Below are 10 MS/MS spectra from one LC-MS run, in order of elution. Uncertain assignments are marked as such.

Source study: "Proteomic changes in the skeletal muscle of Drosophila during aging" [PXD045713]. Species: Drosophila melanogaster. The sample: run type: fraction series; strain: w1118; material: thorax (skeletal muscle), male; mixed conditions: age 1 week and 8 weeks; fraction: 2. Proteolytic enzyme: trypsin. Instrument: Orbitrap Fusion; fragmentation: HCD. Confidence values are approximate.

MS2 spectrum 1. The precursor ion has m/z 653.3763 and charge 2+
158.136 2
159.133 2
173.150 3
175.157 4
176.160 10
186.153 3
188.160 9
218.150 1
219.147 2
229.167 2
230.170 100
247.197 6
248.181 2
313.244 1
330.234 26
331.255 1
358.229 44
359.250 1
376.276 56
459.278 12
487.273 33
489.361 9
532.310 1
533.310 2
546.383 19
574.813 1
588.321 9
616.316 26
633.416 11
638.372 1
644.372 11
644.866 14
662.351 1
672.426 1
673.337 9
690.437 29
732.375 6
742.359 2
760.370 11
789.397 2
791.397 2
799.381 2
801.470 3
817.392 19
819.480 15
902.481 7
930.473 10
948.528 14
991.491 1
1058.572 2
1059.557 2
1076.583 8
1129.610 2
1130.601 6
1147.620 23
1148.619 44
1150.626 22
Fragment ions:
* 230.170 = whole tag
* 330.234 = a1
* 358.229 = b1
* 359.250 = y1-NH3
* 376.276 = y1
* 459.278 = a2
* 487.273 = b2
* 489.361 = y2
* 546.383 = y3
* 588.321 = a3
* 616.316 = b3
* 633.416 = y4
* 644.372 = precursor-H2O²⁺
* 644.866 = precursor-NH3²⁺
* 672.426 = y5-H2O
* 673.337 = b4
* 690.437 = y5
* 732.375 = a5
* 742.359 = b5-H2O
* 760.370 = b5
* 789.397 = a6
* 799.381 = b6-H2O
* 801.470 = y6-H2O
* 817.392 = b6
* 819.480 = y6
* 902.481 = a7
* 930.473 = b7
* 948.528 = y7
Proposed peptide: [TMT6plex]-QEEGSGIK[TMT6plex]
Estimated probability: 0.98
Precursor mass error: +3.0 ppm | Species: Drosophila melanogaster

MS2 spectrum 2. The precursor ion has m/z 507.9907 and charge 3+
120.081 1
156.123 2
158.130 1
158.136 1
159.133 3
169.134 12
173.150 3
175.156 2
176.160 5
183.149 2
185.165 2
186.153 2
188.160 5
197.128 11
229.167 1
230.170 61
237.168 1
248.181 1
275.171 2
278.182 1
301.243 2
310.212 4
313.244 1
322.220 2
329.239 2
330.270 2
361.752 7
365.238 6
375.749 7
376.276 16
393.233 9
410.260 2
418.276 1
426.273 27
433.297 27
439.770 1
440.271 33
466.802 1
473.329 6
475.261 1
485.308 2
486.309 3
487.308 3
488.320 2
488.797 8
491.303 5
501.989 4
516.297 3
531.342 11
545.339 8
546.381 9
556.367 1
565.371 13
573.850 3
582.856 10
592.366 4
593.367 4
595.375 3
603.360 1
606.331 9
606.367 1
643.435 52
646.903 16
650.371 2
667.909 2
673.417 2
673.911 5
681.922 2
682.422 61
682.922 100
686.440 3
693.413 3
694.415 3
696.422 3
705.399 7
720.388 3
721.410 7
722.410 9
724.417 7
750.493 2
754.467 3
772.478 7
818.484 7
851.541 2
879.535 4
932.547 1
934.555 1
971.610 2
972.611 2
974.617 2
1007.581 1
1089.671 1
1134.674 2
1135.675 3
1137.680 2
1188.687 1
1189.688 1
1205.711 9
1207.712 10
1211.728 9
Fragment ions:
* 230.170 = whole tag
* 322.220 = y4²⁺
* 365.238 = a1
* 375.749 = b2²⁺
* 376.276 = y1
* 393.233 = b1
* 433.297 = y2
* 440.271 = b3²⁺
* 488.797 = b4²⁺
* 501.989 = precursor-H2O³⁺
* 545.339 = b5²⁺
* 546.381 = y3
* 556.367 = y6-H2O²⁺
* 565.371 = y6²⁺
* 573.850 = b6²⁺
* 643.435 = y4
* 750.493 = b2
* 754.467 = y5-H2O
* 772.478 = y5
* 851.541 = a3
* 879.535 = b3
* 1089.671 = b5
Proposed peptide: [TMT6plex]-YK[TMT6plex]EPLGK[TMT6plex]
Estimated probability: 0.99
Precursor mass error: -2.1 ppm | Species: Drosophila melanogaster

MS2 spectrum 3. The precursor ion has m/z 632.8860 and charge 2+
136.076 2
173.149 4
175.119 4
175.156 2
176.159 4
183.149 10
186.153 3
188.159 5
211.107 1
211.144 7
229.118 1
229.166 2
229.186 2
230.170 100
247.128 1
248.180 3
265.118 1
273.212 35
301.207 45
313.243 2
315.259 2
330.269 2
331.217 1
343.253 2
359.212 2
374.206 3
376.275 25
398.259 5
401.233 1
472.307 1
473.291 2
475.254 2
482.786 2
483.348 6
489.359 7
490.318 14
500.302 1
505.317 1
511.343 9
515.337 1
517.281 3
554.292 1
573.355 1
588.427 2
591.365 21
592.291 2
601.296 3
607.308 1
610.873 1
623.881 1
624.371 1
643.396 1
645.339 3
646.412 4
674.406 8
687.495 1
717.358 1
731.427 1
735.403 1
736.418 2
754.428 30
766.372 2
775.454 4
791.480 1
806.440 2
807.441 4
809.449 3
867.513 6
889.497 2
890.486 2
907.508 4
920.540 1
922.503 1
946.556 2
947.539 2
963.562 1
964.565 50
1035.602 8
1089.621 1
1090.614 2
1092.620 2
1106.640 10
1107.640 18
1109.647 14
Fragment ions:
* 136.076 = Y immonium
* 183.149 = internal-PI-CO
* 211.144 = internal-PI
* 230.170 = whole tag
* 265.118 = internal-YT
* 273.212 = a1
* 301.207 = b1
* 374.206 = internal-PIY
* 376.275 = y1
* 398.259 = b2
* 472.307 = y2-H2O
* 473.291 = y2-NH3
* 475.254 = internal-PIYT
* 482.786 = y6²⁺
* 483.348 = a3
* 490.318 = y2
* 511.343 = b3
* 573.355 = y3-H2O
* 591.365 = y3
* 623.881 = precursor-H2O²⁺
* 624.371 = precursor-NH3²⁺
* 646.412 = a4
* 674.406 = b4
* 736.418 = y4-H2O
* 754.428 = y4
* 775.454 = b5
* 867.513 = y5
* 889.497 = b6
* 946.556 = y6-H2O
* 947.539 = y6-NH3
* 964.565 = y6
Proposed peptide: [TMT6plex]-APIYTNK[TMT6plex]
Estimated probability: 0.95
Precursor mass error: -1.4 ppm | Species: Drosophila melanogaster

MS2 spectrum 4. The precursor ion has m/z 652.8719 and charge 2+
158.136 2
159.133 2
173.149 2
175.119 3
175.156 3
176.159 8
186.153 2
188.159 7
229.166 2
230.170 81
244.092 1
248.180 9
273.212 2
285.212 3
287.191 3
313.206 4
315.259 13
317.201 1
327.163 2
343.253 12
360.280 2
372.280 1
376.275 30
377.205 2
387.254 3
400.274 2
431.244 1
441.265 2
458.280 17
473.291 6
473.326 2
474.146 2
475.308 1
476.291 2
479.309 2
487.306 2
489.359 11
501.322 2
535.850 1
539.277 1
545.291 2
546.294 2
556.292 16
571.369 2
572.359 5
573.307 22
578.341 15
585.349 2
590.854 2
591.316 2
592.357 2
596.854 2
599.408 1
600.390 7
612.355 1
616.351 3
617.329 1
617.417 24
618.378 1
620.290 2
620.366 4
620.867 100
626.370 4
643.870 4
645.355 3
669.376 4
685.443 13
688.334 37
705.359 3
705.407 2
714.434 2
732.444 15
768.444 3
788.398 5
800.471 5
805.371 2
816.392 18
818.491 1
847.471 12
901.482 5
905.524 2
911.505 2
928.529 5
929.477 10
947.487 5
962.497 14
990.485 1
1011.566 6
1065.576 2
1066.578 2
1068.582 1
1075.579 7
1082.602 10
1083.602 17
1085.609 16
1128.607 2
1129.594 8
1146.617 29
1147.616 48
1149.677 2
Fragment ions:
* 230.170 = whole tag
* 315.259 = a1
* 343.253 = b1
* 376.275 = y1
* 458.280 = b2
* 474.146 = internal-DDDQ
* 489.359 = y2
* 573.307 = b3
* 599.408 = y3-H2O
* 600.390 = y3-NH3
* 617.417 = y3
* 643.870 = precursor-H2O²⁺
* 688.334 = b4
* 714.434 = y4-H2O
* 732.444 = y4
* 788.398 = a5
* 816.392 = b5
* 847.471 = y5
* 901.482 = a6
* 929.477 = b6
* 962.497 = y6
Proposed peptide: [TMT6plex]-IDDDQLK[TMT6plex]
Estimated probability: 0.90
Precursor mass error: -7.4 ppm | Species: Drosophila melanogaster

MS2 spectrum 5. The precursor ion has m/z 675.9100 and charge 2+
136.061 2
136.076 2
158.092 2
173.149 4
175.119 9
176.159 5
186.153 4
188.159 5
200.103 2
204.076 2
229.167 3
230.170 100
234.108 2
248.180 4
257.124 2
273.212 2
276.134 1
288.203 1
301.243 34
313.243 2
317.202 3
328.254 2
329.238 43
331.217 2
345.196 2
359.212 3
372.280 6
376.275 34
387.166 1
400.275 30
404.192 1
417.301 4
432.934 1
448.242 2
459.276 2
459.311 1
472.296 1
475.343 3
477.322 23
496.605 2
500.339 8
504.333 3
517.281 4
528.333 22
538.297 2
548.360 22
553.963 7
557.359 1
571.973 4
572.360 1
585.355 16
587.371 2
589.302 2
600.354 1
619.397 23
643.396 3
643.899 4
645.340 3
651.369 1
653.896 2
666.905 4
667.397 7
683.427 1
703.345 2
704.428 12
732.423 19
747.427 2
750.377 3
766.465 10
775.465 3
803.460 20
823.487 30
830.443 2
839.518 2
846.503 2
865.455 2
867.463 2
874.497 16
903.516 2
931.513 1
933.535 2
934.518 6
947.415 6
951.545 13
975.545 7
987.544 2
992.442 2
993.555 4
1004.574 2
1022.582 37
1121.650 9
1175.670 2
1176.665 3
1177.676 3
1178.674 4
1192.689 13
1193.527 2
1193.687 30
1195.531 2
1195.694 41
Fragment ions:
* 136.076 = Y immonium
* 230.170 = whole tag
* 301.243 = a1
* 329.238 = b1
* 372.280 = a2
* 376.275 = y1
* 400.275 = b2
* 500.339 = a3
* 504.333 = y2
* 528.333 = b3
* 666.905 = precursor-H2O²⁺
* 667.397 = y3
* 823.487 = y5
* 934.518 = y6-NH3
* 951.545 = y6
* 975.545 = b7
* 1022.582 = y7
Proposed peptide: [TMT6plex]-VAQVGYQK[TMT6plex]
Estimated probability: 0.30
Runners-up: [TMT6plex]-VAQGVYQK[TMT6plex] (prob. 0.30); none of these (prob. 0.40)
These differ by one swap of neighbours.

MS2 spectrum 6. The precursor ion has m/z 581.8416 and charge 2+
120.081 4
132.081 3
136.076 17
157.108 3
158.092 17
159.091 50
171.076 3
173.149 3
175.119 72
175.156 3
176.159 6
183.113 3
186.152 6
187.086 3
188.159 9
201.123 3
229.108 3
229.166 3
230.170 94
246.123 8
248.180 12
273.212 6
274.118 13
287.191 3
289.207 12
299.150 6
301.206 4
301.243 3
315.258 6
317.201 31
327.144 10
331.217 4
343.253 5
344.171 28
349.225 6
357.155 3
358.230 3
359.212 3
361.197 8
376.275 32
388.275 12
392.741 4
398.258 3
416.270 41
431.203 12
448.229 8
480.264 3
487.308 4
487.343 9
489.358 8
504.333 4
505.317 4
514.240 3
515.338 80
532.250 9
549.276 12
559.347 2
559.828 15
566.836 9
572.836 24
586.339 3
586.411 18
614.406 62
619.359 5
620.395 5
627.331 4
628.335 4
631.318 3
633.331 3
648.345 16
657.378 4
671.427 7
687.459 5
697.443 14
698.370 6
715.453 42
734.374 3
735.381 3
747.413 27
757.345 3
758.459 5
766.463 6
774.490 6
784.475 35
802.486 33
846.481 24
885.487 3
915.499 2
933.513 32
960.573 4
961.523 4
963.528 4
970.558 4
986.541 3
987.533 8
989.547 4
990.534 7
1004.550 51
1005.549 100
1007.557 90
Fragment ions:
* 157.108 = y1-H2O
* 158.092 = y1-NH3
* 159.091 = W immonium
* 175.119 = y1
* 183.113 = internal-VT-H2O
* 201.123 = internal-VT
* 230.170 = whole tag
* 246.123 = internal-SW-CO
* 274.118 = internal-SW
* 289.207 = a1
* 317.201 = b1
* 344.171 = y2-NH3
* 361.197 = y2
* 388.275 = a2
* 398.258 = b2-H2O
* 416.270 = b2
* 431.203 = y3-NH3
* 448.229 = y3
* 487.343 = a3
* 515.338 = b3
* 532.250 = y4-NH3
* 549.276 = y4
* 572.836 = precursor-H2O²⁺
* 586.411 = a4
* 614.406 = b4
* 631.318 = y5-NH3
* 648.345 = y5
* 687.459 = a5
* 697.443 = b5-H2O
* 715.453 = b5
* 747.413 = y6
* 774.490 = a6
* 784.475 = b6-H2O
* 802.486 = b6
* 846.481 = y7
* 970.558 = b7-H2O
Proposed peptide: [TMT6plex]-SVVVTSWR
Estimated probability: 0.98
Precursor mass error: -1.9 ppm | Species: Drosophila melanogaster

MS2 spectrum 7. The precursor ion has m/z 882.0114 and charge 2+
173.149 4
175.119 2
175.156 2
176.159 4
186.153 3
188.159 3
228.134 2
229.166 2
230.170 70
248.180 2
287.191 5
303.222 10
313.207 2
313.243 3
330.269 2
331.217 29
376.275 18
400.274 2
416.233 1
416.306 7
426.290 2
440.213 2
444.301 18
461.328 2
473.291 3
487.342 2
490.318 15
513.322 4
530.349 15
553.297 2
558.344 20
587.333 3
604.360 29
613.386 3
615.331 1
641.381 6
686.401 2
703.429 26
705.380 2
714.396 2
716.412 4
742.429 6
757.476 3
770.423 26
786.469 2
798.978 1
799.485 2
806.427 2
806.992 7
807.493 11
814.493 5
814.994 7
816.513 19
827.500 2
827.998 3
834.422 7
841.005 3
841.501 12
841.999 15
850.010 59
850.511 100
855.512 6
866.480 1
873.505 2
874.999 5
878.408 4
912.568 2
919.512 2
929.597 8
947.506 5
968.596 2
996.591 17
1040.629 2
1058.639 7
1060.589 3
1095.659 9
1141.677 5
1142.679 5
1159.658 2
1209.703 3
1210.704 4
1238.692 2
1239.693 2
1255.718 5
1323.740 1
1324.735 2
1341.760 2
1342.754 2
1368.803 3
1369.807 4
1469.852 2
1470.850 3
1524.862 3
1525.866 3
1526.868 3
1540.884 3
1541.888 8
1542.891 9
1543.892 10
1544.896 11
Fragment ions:
* 230.170 = whole tag
* 303.222 = a1
* 331.217 = b1
* 376.275 = y1
* 416.306 = a2
* 426.290 = b2-H2O
* 444.301 = b2
* 473.291 = y2-NH3
* 490.318 = y2
* 530.349 = a3
* 558.344 = b3
* 587.333 = y3-NH3
* 604.360 = y3
* 641.381 = b4-CH4SO
* 686.401 = y4-NH3
* 703.429 = y4
* 705.380 = b4
* 770.423 = b5-CH4SO
* 799.485 = y5-NH3
* 806.427 = a5
* 816.513 = y5
* 834.422 = b5
* 850.010 = precursor-CH4SO²⁺
* 850.511 = precursor-CH4SO²⁺ iso1
* 912.568 = y6-NH3
* 919.512 = a6
* 929.597 = y6
* 947.506 = b6
* 996.591 = b7-CH4SO
* 1040.629 = y7-H2O
* 1058.639 = y7
* 1060.589 = b7
* 1095.659 = b8-CH4SO
* 1141.677 = y8-CH4SO
* 1142.679 = y8-CH4SO iso1
* 1159.658 = b8
* 1209.703 = b9-CH4SO
* 1210.704 = b9-CH4SO iso1
* 1255.718 = y9-CH4SO
* 1323.740 = b10-CH4SO
* 1368.803 = y10-CH4SO
* 1369.807 = y10-CH4SO iso1
Proposed peptide: [TMT6plex]-TLNM[Oxidation]EIIVNNK[TMT6plex]
Estimated probability: 0.99
Precursor mass error: +1.0 ppm

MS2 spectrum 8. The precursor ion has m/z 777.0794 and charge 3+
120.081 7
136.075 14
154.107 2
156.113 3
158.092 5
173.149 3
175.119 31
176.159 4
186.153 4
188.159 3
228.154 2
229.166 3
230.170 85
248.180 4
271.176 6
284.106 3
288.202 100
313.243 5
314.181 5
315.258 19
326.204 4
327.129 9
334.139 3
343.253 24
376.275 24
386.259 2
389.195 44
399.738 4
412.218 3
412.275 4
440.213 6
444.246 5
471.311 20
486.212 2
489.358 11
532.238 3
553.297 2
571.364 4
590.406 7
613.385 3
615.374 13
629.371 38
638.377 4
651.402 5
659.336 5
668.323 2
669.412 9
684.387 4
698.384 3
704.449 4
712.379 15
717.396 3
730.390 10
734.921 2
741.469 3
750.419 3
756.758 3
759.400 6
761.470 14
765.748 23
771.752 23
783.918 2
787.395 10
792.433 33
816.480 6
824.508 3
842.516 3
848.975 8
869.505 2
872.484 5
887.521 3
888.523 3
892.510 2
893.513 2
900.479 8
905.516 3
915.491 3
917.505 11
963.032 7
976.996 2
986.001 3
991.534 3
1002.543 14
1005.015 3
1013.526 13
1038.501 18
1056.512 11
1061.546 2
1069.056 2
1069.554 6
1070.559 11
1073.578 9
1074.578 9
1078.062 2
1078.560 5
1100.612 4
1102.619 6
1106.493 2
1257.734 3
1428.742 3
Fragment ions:
* 120.081 = F immonium
* 136.075 = Y immonium
* 230.170 = whole tag
* 315.258 = a1
* 334.139 = internal-FAD
* 343.253 = b1
* 376.275 = y1
* 471.311 = b2
* 489.358 = y2
* 532.238 = internal-PTFAD
* 590.406 = y3
* 651.402 = b4-H2O
* 669.412 = b4
* 704.449 = y4
* 761.470 = y5
* 816.480 = b5
* 869.505 = b6-H2O
* 887.521 = b6
* 888.523 = b6 iso1
* 892.510 = y6
* 893.513 = y6 iso1
* 1002.543 = b7
* 1073.578 = b8
* 1074.578 = b8 iso1
Proposed peptide: [TMT6plex]-IQPTFADAYSNMGNTLK[TMT6plex]
Estimated probability: 0.99
Precursor mass error: -1.1 ppm | Species: Drosophila melanogaster

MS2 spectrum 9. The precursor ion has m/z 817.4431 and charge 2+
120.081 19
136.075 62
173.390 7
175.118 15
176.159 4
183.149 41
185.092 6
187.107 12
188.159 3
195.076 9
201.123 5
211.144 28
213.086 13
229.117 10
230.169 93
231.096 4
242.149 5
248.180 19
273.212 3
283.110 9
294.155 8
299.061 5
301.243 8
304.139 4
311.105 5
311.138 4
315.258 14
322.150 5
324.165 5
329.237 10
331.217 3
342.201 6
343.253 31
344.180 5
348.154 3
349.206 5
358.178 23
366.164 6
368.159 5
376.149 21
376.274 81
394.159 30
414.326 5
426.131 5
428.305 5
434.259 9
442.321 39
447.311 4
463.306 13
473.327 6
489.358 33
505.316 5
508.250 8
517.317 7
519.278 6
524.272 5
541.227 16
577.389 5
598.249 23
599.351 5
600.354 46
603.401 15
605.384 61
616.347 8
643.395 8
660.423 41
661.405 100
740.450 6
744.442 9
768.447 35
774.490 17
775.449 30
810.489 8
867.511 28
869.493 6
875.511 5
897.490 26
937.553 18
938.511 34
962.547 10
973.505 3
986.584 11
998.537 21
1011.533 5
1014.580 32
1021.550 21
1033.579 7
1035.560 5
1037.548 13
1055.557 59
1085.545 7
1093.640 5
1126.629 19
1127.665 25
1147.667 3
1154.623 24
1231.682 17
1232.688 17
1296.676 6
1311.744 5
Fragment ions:
* 120.081 = F immonium
* 136.075 = Y immonium
* 213.086 = b2-H2O
* 230.169 = whole tag
* 231.096 = b2
* 366.164 = a3
* 368.159 = internal-YFG
* 376.149 = b3-H2O
* 376.274 = y1
* 394.159 = b3
* 463.306 = y2
* 541.227 = b4
* 598.249 = b5
* 643.395 = y4-H2O
* 661.405 = y4
* 774.490 = y5
* 937.553 = y6
* 1093.640 = y8
Proposed peptide: [Acetyl]-STYFGVYIPTSK[TMT6plex]
Estimated probability: 0.90
Precursor mass error: +7.0 ppm | Species: Drosophila melanogaster

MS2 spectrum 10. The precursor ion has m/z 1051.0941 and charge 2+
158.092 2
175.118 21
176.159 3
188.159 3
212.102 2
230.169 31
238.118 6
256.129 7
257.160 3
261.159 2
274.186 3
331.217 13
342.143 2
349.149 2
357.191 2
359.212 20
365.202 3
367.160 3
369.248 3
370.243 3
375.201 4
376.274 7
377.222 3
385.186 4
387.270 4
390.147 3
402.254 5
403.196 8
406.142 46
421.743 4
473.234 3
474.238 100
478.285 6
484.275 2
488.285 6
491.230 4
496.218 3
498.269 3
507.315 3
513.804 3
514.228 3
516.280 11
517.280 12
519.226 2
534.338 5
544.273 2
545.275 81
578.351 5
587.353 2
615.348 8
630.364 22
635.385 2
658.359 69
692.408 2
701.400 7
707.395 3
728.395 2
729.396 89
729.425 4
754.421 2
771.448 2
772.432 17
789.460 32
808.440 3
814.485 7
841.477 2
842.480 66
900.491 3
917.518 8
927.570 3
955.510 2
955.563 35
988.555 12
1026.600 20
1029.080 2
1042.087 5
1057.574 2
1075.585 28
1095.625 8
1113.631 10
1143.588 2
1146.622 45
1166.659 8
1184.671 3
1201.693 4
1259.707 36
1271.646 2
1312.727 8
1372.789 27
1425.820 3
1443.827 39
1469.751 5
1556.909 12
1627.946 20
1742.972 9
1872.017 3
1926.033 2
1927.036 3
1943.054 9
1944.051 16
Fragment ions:
* 158.092 = y1-NH3
* 175.118 = y1
* 230.169 = whole tag
* 238.118 = internal-PGT-H2O
* 256.129 = internal-PGT
* 257.160 = y2-NH3
* 261.159 = internal-FL
* 274.186 = y2
* 331.217 = a1
* 359.212 = b1
* 369.248 = internal-AIAL
* 370.243 = y3-NH3
* 387.270 = y3
* 403.196 = internal-PGTF
* 474.238 = b2
* 516.280 = internal-PGTFL
* 517.280 = a3
* 534.338 = y4
* 545.275 = b3
* 615.348 = internal-PGTFLV
* 630.364 = a4
* 635.385 = y5
* 658.359 = b4
* 692.408 = y6
* 701.400 = a5
* 729.396 = b5
* 771.448 = y7-H2O
* 772.432 = y7-NH3
* 789.460 = y7
* 814.485 = y16²⁺
* 842.480 = b6
* 900.491 = y8-NH3
* 917.518 = y8
* 927.570 = a7
* 955.563 = b7
* 988.555 = y9
* 1026.600 = b8
* 1042.087 = precursor-H2O²⁺
* 1057.574 = y10-H2O
* 1075.585 = y10
* 1095.625 = b9-H2O
* 1113.631 = b9
* 1146.622 = y11
* 1166.659 = b10-H2O
* 1184.671 = b10
* 1259.707 = y12
* 1312.727 = b11
* 1372.789 = y13
* 1425.820 = y14-H2O
* 1443.827 = y14
* 1556.909 = y15
* 1627.946 = y16
* 1742.972 = y17
Proposed peptide: [TMT6plex]-EDAIALLASAQPGTFLVR
Estimated probability: 0.99
Precursor mass error: -2.2 ppm